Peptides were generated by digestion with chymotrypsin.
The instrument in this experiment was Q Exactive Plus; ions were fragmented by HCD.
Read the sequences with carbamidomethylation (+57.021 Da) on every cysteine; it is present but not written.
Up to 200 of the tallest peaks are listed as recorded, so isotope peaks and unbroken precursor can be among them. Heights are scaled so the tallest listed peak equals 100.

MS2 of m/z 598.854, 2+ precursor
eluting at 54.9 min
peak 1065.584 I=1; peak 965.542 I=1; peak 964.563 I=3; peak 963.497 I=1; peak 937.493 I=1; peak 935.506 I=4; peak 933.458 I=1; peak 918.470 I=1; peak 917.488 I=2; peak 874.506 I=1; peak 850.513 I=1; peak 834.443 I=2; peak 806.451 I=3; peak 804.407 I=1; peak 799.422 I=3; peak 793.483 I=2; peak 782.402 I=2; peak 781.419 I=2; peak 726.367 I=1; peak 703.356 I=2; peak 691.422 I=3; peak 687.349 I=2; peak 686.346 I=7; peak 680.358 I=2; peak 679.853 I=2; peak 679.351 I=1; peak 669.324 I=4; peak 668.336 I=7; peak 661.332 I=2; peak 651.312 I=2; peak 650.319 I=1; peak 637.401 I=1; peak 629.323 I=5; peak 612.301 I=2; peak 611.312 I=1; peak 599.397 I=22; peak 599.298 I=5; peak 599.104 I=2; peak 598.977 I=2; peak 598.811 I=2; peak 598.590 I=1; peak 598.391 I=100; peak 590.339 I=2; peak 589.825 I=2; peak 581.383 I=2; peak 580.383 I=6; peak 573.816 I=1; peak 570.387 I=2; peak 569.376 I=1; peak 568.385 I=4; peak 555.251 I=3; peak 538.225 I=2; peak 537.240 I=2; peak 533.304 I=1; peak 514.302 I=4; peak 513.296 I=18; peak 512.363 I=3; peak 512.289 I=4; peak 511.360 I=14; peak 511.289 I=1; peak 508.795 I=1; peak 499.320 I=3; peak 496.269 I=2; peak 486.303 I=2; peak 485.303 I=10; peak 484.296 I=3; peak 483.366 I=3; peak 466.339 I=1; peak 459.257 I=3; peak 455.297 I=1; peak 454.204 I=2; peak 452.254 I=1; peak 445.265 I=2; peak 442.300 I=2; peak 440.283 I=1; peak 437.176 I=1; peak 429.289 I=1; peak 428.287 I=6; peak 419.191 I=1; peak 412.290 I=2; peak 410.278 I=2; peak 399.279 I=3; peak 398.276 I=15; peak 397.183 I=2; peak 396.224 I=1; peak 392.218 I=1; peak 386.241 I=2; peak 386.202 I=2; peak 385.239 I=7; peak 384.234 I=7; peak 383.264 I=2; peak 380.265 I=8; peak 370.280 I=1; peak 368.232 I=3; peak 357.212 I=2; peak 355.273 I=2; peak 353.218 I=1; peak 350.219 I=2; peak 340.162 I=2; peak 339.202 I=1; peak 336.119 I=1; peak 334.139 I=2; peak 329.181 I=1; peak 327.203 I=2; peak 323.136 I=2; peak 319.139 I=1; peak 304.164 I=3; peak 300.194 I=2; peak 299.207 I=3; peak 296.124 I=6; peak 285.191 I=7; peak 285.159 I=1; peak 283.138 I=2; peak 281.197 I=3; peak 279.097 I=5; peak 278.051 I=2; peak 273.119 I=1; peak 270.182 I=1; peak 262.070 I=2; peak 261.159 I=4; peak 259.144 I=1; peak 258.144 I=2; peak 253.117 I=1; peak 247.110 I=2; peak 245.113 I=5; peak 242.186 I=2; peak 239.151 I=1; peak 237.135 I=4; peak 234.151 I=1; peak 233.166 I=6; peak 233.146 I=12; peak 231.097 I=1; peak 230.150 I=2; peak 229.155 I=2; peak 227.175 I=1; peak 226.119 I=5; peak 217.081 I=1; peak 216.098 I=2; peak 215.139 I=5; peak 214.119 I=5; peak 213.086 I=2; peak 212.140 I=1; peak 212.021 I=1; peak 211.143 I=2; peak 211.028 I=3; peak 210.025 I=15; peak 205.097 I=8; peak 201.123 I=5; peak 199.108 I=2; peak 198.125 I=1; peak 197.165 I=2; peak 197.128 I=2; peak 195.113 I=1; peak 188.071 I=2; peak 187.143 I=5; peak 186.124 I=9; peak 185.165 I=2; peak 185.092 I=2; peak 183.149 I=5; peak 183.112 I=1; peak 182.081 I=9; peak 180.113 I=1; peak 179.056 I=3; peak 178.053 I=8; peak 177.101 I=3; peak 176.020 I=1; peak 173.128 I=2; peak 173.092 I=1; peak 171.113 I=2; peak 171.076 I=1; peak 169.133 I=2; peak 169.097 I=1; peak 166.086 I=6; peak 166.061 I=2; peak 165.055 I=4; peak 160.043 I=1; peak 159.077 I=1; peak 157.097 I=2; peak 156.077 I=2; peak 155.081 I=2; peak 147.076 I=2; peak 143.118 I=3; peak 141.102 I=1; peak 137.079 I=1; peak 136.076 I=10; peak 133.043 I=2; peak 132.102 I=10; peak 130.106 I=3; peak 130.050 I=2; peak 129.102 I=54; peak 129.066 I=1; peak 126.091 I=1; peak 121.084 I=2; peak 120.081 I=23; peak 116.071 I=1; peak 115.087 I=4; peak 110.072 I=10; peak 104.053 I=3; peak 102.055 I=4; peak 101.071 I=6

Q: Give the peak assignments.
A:
132.102 → y1
233.146 → y2
629.323 → y6
686.346 → y7
799.422 → y8
157.097 → b2
285.191 → b3
398.276 → b4
511.360 → b5
568.385 → b6
793.483 → b8
850.513 → b9
964.563 → b10
533.304 → b11^2+
215.139 → y2-H2O
329.181 → y3-H2O
386.202 → y4-H2O
611.312 → y6-H2O
612.301 → y6-NH3
668.336 → y7-H2O
669.324 → y7-NH3
781.419 → y8-H2O
782.402 → y8-NH3
512.289 → y10-NH3^2+
380.265 → b4-H2O
129.102 → a2
370.280 → a4
483.366 → a5
590.339 → precursor-NH3^2+
273.119 → internal GNT
283.138 → internal GPQ
299.207 → internal GKI
340.162 → internal GPQG
355.273 → internal KIL
396.224 → internal LGPQ
397.183 → internal PQGN
412.290 → internal GKIL
101.071 → immonium Q
130.106 → a2 iso1
234.151 → y2 iso1
399.279 → b4 iso1
512.363 → b5 iso1
687.349 → y7 iso1

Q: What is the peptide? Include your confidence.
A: VGKILGPQGNTI, very strong

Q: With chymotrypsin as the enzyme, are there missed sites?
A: The missed-cleavage count is 1, with no cut after L5.